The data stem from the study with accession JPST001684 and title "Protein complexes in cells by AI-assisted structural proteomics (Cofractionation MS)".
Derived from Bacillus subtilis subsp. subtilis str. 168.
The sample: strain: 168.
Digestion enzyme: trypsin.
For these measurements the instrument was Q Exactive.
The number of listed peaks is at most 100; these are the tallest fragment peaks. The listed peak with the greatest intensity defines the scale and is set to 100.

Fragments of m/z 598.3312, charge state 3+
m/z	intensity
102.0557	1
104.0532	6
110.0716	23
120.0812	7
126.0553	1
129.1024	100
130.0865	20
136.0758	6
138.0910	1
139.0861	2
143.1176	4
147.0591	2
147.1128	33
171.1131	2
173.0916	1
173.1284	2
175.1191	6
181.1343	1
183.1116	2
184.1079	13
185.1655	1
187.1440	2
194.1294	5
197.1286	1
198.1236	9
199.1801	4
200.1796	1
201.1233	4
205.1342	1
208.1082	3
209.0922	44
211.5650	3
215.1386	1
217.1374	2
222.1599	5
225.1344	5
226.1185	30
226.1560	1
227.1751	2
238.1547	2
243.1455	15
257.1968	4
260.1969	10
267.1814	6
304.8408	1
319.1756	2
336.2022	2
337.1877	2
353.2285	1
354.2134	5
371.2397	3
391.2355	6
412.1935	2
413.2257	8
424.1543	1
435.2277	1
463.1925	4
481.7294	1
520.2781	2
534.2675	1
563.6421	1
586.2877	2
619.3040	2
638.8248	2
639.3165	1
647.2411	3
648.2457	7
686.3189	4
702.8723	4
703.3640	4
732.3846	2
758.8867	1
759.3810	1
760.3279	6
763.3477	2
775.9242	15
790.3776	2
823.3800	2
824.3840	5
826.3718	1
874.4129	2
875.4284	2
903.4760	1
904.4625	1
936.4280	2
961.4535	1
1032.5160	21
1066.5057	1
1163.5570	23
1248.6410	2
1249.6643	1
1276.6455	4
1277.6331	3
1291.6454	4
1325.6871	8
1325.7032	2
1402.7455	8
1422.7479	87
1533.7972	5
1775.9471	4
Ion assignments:
Imm-E 102.0557
Imm-M 104.0532
Imm-F 120.0812
y1-H2O+ 129.1024
y1-NH3+ 130.0865
Imm-Y 136.0758
y1+ 147.1128
b2-H2O+ 225.1344
b2-NH3+ 226.1185
internal KP 226.1560
b2+ 243.1455
internal KK 257.1968
y2+ 260.1969
b3-H2O+ 353.2285
b3-NH3+ 354.2134
b3+ 371.2397
y3+ 391.2355
y4+ 520.2781
y11-H2O++ 702.8723
y11-NH3++ 703.3640
b12-NH3++ 758.8867
y12++ 775.9242
y10+ 1325.6871
b11+ 1402.7455
y11+ 1422.7479
b12+ 1533.7972
Best match: NKKPPYRFEIEMLK (very high, 99%)
Modified residues: none; Chemical formula: C83H133N21O21S; Precursor error: +0.7 ppm; Explained intensity: 56%; Protein match: Probable endonuclease 4 (nfo, P54476); Species: Bacillus subtilis; Measured neutral mass: 1791.972 Da